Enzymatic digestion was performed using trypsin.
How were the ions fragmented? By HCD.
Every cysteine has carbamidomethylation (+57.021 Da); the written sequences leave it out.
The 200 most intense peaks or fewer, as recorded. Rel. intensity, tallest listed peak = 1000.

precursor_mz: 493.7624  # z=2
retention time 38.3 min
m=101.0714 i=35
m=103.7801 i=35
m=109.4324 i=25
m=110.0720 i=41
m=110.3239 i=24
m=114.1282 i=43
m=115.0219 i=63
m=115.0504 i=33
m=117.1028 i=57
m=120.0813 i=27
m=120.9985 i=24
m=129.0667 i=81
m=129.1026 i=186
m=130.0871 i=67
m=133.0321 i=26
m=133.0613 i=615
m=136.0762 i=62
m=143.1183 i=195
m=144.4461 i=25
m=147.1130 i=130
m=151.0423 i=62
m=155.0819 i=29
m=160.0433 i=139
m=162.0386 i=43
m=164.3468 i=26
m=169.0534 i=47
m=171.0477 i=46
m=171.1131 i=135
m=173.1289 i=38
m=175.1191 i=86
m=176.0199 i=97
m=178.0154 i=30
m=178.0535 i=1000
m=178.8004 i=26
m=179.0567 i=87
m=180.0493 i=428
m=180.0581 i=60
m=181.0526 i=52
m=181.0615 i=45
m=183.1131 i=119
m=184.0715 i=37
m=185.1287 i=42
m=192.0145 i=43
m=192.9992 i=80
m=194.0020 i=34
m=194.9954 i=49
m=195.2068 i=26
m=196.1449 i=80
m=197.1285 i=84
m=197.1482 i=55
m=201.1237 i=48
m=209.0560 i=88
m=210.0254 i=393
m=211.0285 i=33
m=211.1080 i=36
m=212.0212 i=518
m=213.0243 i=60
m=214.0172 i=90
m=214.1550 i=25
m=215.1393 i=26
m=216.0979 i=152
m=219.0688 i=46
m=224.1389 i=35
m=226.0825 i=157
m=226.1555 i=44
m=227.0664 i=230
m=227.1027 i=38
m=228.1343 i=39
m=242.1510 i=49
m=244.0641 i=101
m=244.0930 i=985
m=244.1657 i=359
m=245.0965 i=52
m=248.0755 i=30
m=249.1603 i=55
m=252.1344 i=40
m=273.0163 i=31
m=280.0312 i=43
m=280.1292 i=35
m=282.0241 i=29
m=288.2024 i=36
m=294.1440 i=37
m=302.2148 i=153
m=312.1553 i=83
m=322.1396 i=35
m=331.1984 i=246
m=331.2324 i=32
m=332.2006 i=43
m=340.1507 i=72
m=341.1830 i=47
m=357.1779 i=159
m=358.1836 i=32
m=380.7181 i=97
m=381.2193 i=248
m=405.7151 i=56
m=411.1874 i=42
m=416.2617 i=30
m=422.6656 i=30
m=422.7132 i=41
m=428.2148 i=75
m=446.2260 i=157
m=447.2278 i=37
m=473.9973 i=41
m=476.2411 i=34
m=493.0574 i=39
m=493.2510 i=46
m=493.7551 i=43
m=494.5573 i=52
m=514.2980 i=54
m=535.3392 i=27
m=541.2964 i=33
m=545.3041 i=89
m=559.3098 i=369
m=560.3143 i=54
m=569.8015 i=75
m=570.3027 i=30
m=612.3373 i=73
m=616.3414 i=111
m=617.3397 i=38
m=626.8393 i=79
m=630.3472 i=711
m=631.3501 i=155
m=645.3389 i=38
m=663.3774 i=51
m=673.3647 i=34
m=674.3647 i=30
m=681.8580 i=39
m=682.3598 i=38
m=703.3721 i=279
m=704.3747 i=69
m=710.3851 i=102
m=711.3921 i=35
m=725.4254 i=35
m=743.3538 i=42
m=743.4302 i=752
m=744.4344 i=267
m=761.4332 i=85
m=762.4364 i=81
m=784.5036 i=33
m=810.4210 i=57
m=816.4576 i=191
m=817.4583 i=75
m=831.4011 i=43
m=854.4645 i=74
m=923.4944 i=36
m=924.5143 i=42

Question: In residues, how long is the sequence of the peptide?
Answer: Its length is 9 residues.

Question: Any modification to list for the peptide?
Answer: No, none to report.

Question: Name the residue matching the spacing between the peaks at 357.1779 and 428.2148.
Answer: The step is 71.0369; alanine (A) has residue mass 71.0371 and matches it.

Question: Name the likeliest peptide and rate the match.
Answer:
1) DQLALDSPK 99%

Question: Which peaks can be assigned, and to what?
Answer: y1 (147.1130), y2 (244.1657), y3 (331.1984), y4 (446.2260), y5 (559.3098), y6 (630.3472), y7 (743.4302), b2 (244.0930), b3 (357.1779), b4 (428.2148), b5 (541.2964), b7 (743.3538), y1-18 (129.1026), y1-17 (130.0871), y2-18 (226.1555), y6-18 (612.3373), y7-18 (725.4254), y8-17 (854.4645), b2-18 (226.0825), b2-17 (227.0664), b3-17 (340.1507), b4-17 (411.1874), a2 (216.0979), imm(Q) (101.0714), b2 isotope (245.0965), y3 isotope (332.2006), b3 isotope (358.1836), y4 isotope (447.2278), y5 isotope (560.3143), y6 isotope (631.3501), y7 isotope (744.4344)

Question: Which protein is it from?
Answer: Large ribosomal subunit protein eL18 (RPL18, Q07020), residues 124 to 132.

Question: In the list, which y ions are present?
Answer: y1, y2, y3, y4, y5, y6 and y7.